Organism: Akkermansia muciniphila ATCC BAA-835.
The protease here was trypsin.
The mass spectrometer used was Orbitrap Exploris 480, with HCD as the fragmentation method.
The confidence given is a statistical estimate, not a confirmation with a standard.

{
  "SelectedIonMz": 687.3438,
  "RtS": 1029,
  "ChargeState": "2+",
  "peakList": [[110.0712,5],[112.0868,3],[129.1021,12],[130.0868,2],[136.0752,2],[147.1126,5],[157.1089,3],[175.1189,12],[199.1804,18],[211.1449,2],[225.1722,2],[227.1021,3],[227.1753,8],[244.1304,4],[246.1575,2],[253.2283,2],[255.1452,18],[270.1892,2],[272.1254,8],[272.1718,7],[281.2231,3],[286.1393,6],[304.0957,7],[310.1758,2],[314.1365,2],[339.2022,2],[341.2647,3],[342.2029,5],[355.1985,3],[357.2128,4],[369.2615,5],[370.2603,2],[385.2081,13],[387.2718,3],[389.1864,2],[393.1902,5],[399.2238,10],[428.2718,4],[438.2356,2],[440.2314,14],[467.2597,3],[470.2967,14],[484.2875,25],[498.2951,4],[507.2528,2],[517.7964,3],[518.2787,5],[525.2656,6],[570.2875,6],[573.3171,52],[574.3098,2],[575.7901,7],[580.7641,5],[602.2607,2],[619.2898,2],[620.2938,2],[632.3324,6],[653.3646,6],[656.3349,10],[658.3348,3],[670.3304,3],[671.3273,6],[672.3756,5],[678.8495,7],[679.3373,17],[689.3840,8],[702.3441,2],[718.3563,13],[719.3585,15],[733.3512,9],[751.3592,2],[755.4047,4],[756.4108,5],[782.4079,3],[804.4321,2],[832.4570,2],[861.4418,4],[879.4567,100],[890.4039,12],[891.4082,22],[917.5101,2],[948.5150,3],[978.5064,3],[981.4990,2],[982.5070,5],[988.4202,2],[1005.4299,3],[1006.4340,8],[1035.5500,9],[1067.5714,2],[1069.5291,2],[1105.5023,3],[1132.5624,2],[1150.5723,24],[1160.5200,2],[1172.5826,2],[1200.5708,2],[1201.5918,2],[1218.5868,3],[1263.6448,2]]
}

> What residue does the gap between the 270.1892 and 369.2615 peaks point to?
The gap equals 99.0723 and corresponds to valine (V), which has a residue mass of 99.0684.

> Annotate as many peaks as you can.
484.2875 [b4], 718.3563 [y6], 890.4039 [y8], 175.1189 [y1], 656.3349 [b6], 369.2615 [b3], 393.1902 [y3], 755.4047 [b7], 1005.4299 [y9], 467.2597 [b4-NH3], 157.1089 [y1-H2O], 112.0868 [immonium R-NH3], 341.2647 [a3], 981.4990 [b9], 602.2607 [y5-NH3], 619.2898 [y5], 270.1892 [b2]

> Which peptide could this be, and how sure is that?
RIVN[+0.9840]GDVPESMR
Conf.: 99%